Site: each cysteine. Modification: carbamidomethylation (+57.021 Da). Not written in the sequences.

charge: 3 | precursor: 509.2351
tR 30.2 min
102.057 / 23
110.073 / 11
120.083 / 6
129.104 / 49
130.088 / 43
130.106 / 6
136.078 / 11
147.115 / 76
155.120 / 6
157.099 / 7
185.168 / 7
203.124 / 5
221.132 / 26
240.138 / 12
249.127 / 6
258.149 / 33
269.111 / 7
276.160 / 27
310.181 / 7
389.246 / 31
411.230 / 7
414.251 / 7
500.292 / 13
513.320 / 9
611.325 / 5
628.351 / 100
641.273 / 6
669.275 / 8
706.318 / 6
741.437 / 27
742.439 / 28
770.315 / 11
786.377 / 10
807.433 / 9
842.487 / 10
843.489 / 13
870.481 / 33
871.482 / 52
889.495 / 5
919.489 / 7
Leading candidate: VMHEN[Ammonia-loss]GAETYTYK
Confidence: very low, 30%
Other contenders: none of these [moderate, 70%]
Ions assigned: {"110.073": "H immonium", "130.088": "y1-NH3", "136.078": "Y immonium", "147.115": "y1", "203.124": "a2", "310.181": "y2", "411.230": "y3", "786.377": "y6-H2O"}

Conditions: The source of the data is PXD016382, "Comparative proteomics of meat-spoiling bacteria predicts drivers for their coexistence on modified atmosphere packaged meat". The sample: material: bacterial cells; medium: meat simulation medium; time: exponential growth phase. The digesting enzyme was trypsin. Instrument: Q Exactive HF-X; fragmentation: HCD.